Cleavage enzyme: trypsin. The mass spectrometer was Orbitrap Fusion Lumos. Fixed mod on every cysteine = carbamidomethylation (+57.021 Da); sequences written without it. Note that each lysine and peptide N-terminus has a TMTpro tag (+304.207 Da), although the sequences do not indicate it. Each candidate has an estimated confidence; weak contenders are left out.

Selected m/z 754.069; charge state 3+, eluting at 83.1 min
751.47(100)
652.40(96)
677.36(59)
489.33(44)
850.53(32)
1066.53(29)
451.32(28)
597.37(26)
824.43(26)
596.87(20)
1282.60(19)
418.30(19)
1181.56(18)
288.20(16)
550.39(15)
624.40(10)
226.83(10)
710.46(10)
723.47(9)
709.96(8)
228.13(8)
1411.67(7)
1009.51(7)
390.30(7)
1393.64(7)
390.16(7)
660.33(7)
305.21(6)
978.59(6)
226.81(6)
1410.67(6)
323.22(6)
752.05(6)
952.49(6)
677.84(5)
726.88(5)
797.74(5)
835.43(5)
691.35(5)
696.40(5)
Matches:
  IAYVVQTN[Deamidated]GGQFPYELR (0.99)
Molecular formula: C98[13C]7H159N23[15N]2O30 | Share of listed intensity explained: 77% | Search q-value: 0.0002 | Neutral mass: 2259.185 Da
Peaks accounted for:
b4	751.47
b3	652.40
y5	677.36
b2	489.33
b5	850.53
y9	1066.53
y6	824.43
y11	1282.60
b1	418.30
y10	1181.56
y2	288.20
a3	624.40
a4	723.47
internal VQ	228.13
y12+i	1411.67
y8	1009.51
a1	390.30
y12-NH3	1393.64
internal PYE	390.16
y5-NH3	660.33
intact tag	305.21
b6	978.59
y12	1410.67
y7	952.49